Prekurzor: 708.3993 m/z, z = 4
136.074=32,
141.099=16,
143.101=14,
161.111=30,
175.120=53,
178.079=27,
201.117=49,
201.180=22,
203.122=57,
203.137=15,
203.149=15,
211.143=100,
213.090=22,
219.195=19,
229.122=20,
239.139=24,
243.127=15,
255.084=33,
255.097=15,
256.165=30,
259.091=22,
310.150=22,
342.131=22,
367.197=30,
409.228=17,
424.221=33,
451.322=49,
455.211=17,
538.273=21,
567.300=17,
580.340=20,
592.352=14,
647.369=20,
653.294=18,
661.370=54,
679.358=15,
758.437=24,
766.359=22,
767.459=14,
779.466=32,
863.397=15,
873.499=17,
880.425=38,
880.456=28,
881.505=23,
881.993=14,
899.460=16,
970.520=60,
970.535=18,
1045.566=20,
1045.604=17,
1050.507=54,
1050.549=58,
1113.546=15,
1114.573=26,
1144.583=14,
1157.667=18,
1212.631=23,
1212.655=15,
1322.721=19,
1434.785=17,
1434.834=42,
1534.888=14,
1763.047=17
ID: (itraq8)-MQIRPDLYIVLDVPDEILIDR
Certainty: probable
PTMs: an iTRAQ 8-plex tag on the N-terminus
Matched intensity: 18%
Bond coverage: 7 of 20
Residues the ladder does not order: M1-D6, L7-Y8, V10-D12, P14-D15, E16-D20
Fragment matches:
136.074=32 = imm(Y),
141.099=16 = unknown,
143.101=14 = unknown,
161.111=30 = unknown,
175.120=53 = y1,
178.079=27 = unknown,
201.117=49 = unknown,
201.180=22 = unknown,
203.122=57 = unknown,
203.137=15 = unknown,
203.149=15 = unknown,
211.143=100 = unknown,
213.090=22 = unknown,
219.195=19 = unknown,
229.122=20 = unknown,
239.139=24 = unknown,
243.127=15 = unknown,
255.084=33 = unknown,
255.097=15 = unknown,
256.165=30 = unknown,
259.091=22 = unknown,
310.150=22 = unknown,
342.131=22 = unknown,
367.197=30 = unknown,
409.228=17 = unknown,
424.221=33 = unknown,
451.322=49 = unknown,
455.211=17 = unknown,
538.273=21 = unknown,
567.300=17 = unknown,
580.340=20 = unknown,
592.352=14 = unknown,
647.369=20 = unknown,
653.294=18 = unknown,
661.370=54 = b8^2+,
679.358=15 = unknown,
758.437=24 = y6,
766.359=22 = unknown,
767.459=14 = unknown,
779.466=32 = unknown,
863.397=15 = unknown,
873.499=17 = unknown,
880.425=38 = unknown,
880.456=28 = unknown,
881.505=23 = b12^2+,
881.993=14 = unknown,
899.460=16 = unknown,
970.520=60 = y8,
970.535=18 = b14-18^2+,
1045.566=20 = b6,
1045.604=17 = unknown,
1050.507=54 = unknown,
1050.549=58 = unknown,
1113.546=15 = unknown,
1114.573=26 = unknown,
1144.583=14 = unknown,
1157.667=18 = unknown,
1212.631=23 = unknown,
1212.655=15 = unknown,
1322.721=19 = unknown,
1434.785=17 = b9,
1434.834=42 = unknown,
1534.888=14 = unknown,
1763.047=17 = unknown

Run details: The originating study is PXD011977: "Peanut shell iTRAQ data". The sample is from Arachis hypogaea. Conditions of this sample: run type: fraction series; material: shell; extract: high-pH reversed-phase peptide fraction; itraq channels: mixed treatment conditions. Digested with trypsin. The peptides were measured on TripleTOF 5600.